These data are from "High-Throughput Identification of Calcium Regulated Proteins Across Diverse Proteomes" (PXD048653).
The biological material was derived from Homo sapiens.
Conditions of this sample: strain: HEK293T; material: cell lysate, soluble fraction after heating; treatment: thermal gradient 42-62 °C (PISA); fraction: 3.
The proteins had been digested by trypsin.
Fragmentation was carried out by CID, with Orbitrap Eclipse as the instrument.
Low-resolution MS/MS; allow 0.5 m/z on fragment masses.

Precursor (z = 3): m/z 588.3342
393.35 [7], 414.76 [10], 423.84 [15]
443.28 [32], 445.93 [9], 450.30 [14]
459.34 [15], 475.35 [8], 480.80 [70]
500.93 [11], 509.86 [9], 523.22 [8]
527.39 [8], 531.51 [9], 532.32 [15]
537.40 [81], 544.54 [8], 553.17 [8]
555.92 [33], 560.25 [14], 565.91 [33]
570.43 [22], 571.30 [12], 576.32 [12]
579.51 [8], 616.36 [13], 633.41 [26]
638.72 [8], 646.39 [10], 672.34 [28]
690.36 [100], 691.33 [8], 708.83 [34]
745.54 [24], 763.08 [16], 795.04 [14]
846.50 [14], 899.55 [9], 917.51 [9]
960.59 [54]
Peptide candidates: {"(+304.21)-LLDVTGGLGTDELR": "99%"}
Elemental formula: C70[13C]7H132N18[15N]2O26
Calculated mass: 1761.9797 Da
Error: +0.6 ppm
Bond coverage: 9 of 13
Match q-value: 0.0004
From protein: Ribosomal biogenesis protein LAS1L (LAS1L, Q9Y4W2)
Position in protein: 99-112
Taxon: Homo sapiens
Neutral mass: 1761.981 Da
Annotated peaks:
393.35 [7] y7-H2O^2, 414.76 [10] unknown, 423.84 [15] unknown
443.28 [32] unknown, 445.93 [9] unknown, 450.30 [14] unknown
459.34 [15] y9^2, 475.35 [8] unknown, 480.80 [70] b7^2
500.93 [11] y10-H2O^2, 509.86 [9] y10^2, 523.22 [8] unknown
527.39 [8] unknown, 531.51 [9] b2, 532.32 [15] y4
537.40 [81] b8^2, 544.54 [8] unknown, 553.17 [8] unknown
555.92 [33] unknown, 560.25 [14] unknown, 565.91 [33] b9^2
570.43 [22] unknown, 571.30 [12] unknown, 576.32 [12] unknown
579.51 [8] unknown, 616.36 [13] b10^2 or y5-NH3, 633.41 [26] y5
638.72 [8] unknown, 646.39 [10] b3, 672.34 [28] y6-H2O
690.36 [100] y6, 691.33 [8] y6 13C, 708.83 [34] unknown
745.54 [24] b4, 763.08 [16] unknown, 795.04 [14] b13^2
846.50 [14] b5, 899.55 [9] unknown, 917.51 [9] y9
960.59 [54] b7